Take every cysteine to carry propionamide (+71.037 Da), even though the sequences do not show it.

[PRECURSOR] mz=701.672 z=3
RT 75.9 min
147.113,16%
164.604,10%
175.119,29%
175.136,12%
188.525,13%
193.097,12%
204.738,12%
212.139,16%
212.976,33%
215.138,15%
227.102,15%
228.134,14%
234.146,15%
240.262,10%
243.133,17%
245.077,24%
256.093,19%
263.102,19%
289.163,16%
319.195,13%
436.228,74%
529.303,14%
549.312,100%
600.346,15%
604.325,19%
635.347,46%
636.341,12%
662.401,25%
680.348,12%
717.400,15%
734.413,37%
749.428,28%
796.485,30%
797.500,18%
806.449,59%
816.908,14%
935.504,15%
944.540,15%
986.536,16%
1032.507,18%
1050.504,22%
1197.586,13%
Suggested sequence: ELLNSGYEFDEGSIIFNR [near certain]
Modified residues: none | Monoisotopic mass: 2101.9956 Da | Matched intensity: 51% | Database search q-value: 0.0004 | Organism: Bos taurus | Residues whose order the peaks leave open: E1-L2, L3-E8
Annotation: 175.119 (y1), 215.138 (a2), 228.134 (int LN), 243.133 (b2), 245.077 (int DE), 263.102 (int FD), 289.163 (y2), 436.228 (y3), 549.312 (y4), 662.401 (y5), 749.428 (y6), 806.449 (y7), 935.504 (y8), 1032.507 (y9-H2O), 1050.504 (y9), 1197.586 (y10)

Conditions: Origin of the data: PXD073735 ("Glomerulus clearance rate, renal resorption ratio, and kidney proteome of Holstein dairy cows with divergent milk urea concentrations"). The sample was sourced from Bos taurus. Sample details: strain: German Holstein; material: kidney cortex and medulla; medium: total mixed ration, 15% crude protein. The protease used was trypsin. Source instrument: Q Exactive HF.